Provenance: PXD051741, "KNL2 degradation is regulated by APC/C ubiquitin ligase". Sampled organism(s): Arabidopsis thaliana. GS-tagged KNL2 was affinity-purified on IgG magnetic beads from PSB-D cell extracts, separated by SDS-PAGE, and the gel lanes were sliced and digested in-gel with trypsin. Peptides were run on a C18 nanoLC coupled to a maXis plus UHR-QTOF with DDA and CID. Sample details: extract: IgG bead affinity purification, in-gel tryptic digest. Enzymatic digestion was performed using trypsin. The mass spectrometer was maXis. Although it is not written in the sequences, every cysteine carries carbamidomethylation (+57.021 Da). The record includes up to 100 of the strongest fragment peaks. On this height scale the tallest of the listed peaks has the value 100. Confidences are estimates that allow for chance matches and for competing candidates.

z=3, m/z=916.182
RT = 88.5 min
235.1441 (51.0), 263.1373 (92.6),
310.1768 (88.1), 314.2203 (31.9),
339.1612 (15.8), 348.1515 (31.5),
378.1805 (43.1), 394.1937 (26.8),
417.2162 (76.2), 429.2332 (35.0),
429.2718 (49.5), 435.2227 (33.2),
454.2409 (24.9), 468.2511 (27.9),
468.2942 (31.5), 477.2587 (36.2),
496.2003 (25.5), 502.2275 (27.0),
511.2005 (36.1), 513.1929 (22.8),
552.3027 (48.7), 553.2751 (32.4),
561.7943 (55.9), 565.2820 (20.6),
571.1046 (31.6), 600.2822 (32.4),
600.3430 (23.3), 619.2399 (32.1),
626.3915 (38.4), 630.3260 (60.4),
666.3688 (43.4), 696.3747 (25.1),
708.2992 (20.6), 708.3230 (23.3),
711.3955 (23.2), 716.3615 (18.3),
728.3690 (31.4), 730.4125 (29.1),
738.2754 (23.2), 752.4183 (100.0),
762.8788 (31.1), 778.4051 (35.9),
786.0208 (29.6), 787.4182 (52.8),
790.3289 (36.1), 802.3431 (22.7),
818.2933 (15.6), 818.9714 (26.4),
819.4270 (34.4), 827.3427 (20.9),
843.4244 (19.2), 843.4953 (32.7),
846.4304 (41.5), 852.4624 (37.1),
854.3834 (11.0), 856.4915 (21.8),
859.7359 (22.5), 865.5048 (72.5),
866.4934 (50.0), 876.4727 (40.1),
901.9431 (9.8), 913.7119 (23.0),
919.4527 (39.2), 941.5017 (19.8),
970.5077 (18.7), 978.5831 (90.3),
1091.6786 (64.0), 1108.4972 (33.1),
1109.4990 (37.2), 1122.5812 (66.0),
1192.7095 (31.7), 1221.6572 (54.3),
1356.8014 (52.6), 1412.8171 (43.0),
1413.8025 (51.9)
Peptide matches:
  VYLIDKEFNVIGYTLLLSLIEYK: very high
Cleavages seen: 12 of 22; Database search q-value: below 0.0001; Neutral mass: 2745.524 Da; Residues the ladder does not order: V1-Y2, L3-N9, S18-L19, I20-E21, Y22-K23
Labelled peaks: 310.1768 (y2); 552.3027 (y4); 752.4183 (y6); 865.5048 (y7); 978.5831 (y8); 1091.6786 (y9); 1192.7095 (y10); 1412.8171 (y12); 263.1373 (b2); 1122.5812 (b9); 561.7943 (b9^2+); 1221.6572 (b10); 696.3747 (b12^2+); 553.2751 (b9-NH3^2+); 819.4270 (b14-H2O^2+); 876.4727 (b15-NH3^2+); 235.1441 (a2); 435.2227 (int IGYT)